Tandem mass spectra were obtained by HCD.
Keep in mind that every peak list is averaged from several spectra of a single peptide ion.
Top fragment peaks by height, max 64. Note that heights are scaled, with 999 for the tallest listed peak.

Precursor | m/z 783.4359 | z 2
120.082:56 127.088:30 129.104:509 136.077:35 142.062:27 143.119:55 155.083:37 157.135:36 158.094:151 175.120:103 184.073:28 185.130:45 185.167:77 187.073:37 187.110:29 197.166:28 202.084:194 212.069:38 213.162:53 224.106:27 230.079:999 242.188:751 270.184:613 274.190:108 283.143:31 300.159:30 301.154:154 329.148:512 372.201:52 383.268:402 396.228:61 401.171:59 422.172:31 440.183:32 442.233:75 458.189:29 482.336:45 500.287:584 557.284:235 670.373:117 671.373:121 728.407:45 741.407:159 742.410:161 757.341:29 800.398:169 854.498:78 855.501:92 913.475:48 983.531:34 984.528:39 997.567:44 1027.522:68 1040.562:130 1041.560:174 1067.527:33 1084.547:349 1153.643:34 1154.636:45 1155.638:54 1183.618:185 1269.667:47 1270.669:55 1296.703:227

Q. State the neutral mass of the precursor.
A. 1564.857 Da [(m/z − 1.00728) × 2].

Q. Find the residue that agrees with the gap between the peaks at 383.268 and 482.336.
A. The gap equals 99.068 and corresponds to valine (V), which has a residue mass of 99.068.

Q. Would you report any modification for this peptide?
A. Yes. To report: carbamidomethylation on the N-terminus.

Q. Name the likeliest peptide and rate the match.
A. [Carbamidomethyl]-VILVGNLGQDPEVR (0.99)

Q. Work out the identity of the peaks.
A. {"a1": 129.104, "y1-NH3": 158.094, "y1": 175.120, "LV-CO internal": 185.167, "LV internal": 213.162, "a2": 242.188, "b2": 270.184, "y2": 274.190, "b3": 383.268, "b4": 482.336, "y4": 500.287, "y7": 800.398, "y8": 913.475, "y9": 1027.522, "y10-NH3": 1067.527, "y10": 1084.547, "y11": 1183.618, "y12": 1296.703}

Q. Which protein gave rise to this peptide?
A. Single-stranded DNA-binding protein (ssb, P0AGE0), residues 9 to 22.

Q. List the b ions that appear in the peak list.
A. b2, b3 and b4.

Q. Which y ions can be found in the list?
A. y1, y2, y4, y7, y8, y9, y10, y11 and y12.

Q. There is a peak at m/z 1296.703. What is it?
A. The identity of the m/z 1296.703 peak is y12: the last 12 residues (LVGNLGQDPEVR), charge 1+.